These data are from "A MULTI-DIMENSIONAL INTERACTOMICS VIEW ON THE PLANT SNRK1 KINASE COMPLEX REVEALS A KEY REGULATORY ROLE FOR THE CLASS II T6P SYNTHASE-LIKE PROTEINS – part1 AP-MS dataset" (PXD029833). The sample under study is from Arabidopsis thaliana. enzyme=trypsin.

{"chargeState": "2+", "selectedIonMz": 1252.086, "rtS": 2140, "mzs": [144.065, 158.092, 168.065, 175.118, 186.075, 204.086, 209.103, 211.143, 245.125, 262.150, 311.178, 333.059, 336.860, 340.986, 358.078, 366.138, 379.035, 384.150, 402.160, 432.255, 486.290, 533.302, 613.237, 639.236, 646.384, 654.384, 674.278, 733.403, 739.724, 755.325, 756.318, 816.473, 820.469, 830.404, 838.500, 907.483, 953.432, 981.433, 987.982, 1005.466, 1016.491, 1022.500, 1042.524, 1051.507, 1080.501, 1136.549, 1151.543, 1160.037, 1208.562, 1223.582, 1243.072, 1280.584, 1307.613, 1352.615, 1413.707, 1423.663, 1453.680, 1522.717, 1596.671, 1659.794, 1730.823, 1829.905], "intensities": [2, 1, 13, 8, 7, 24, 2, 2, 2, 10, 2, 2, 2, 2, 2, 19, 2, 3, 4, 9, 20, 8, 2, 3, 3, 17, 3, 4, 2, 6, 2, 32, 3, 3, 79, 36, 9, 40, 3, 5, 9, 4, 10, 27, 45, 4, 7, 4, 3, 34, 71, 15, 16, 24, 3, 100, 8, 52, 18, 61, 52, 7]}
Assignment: ANSEAGGSVAHVAESNDSSSLTGISR [0.99]
Mods: none
Share of listed intensity explained: 68%
Backbone bonds with an ion: 16 of 25
Precursor neutral mass: 2502.157 Da
Order not shown by the fragments: A1-E4, A5-S8, G23-I24
Assigned peaks:
158.092: a2
175.118: y1
209.103: AH internal
245.125: a3
262.150: y2
384.150: b4-H2O
402.160: b4
432.255: y4
533.302: y5
646.384: y6
674.278: b8
755.325: b9-H2O
756.318: b9-NH3
830.404: y16^2+
907.483: y9
981.433: b11
1022.500: y10
1051.507: y22^2+
1080.501: b12
1136.549: y11
1151.543: b13
1223.582: y12
1243.072: parent-H2O^2+
1280.584: b14
1352.615: y13
1423.663: y14
1522.717: y15
1596.671: b17
1659.794: y16
1730.823: y17
1829.905: y18